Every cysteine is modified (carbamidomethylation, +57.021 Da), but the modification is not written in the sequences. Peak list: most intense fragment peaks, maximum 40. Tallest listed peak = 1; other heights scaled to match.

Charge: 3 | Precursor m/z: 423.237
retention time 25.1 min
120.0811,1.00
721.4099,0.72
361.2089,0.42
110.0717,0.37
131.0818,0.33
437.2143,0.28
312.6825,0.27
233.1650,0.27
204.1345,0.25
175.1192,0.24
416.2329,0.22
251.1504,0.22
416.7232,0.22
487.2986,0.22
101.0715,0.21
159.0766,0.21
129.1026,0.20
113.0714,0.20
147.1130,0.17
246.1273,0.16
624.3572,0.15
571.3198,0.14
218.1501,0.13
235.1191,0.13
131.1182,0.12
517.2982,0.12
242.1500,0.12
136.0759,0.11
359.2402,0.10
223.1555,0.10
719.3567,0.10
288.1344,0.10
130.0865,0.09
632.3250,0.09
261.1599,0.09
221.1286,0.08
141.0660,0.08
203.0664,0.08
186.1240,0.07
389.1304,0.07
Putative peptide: GTFLQPHQIAR (confidence 0.99)
Modifications: none
Elemental formula: C57H90N18O15
Cleavages seen: 6 of 10
Order taken from the database: G1-T2, F3-Q5, I9-A10
Ion assignments: 101.0715 imm Q; 110.0717 imm H; 120.0811 imm F; 131.0818 a2; 141.0660 b2-18; 159.0766 b2; 175.1192 y1; 233.1650 internal-FL-28; 235.1191 internal-PH; 242.1500 internal-LQ; 261.1599 internal-FL; 288.1344 b3-18; 312.6825 y5^2+; 359.2402 y3; 361.2089 y6^2+; 416.7232 y7-17^2+; 487.2986 y4; 624.3572 y5; 721.4099 y6

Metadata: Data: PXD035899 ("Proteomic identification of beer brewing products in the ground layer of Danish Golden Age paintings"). Palaeoproteomic analysis of the ground layer of canvas paintings from the Danish Golden Age, to identify the protein-based materials used. Samples from ten paintings were digested and measured by LC-MS/MS alongside laboratory blanks, and the data were also processed with a metabolomics workflow. Recorded for this sample: material: painting ground layer (canvas). Proteolysis was carried out with trypsin. MS/MS on Q Exactive HF, fragmentation by HCD.